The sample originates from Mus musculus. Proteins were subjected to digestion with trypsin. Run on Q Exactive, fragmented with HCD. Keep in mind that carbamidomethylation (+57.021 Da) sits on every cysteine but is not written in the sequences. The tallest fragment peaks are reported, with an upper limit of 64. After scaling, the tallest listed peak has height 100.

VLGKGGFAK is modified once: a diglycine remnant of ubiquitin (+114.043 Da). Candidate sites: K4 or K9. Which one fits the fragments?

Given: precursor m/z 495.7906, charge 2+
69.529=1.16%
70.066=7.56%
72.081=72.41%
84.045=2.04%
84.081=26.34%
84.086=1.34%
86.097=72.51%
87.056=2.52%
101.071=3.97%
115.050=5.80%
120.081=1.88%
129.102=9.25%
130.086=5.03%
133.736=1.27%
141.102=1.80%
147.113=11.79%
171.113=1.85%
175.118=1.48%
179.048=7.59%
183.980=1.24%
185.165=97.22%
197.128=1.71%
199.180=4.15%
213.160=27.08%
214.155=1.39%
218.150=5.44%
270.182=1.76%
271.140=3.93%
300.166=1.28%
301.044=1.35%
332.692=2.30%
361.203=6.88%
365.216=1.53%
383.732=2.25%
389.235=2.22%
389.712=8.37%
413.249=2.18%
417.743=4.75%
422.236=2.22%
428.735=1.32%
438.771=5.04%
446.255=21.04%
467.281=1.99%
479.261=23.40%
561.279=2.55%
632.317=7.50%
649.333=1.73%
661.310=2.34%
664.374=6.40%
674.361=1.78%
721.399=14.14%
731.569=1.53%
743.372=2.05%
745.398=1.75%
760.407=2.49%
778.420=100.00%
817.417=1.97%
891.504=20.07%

Site assignment: K4 (VLGK(gg)GGFAK). Ion evidence (y1 at 147.113, y2 at 218.150 and y4 at 422.236) fits K4, not K9.

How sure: almost certain, 99%
Labelled peaks: 72.081 = imm. V, 84.081 = imm. K-NH3, 86.097 = imm. L/I, 87.056 = GG-CO internal, 115.050 = GG internal, 120.081 = imm. F, 129.102 = y1-H2O, 130.086 = y1-NH3, 147.113 = y1, 171.113 = LG internal, 185.165 = a2, 213.160 = b2, 218.150 = y2, 270.182 = b3, 300.166 = GK(gg) internal, 361.203 = y6++, 365.216 = y3, 389.712 = y7++, 413.249 = LGK(gg) internal, 422.236 = y4, 446.255 = y8++, 479.261 = y5, 721.399 = y6, 778.420 = y7, 891.504 = y8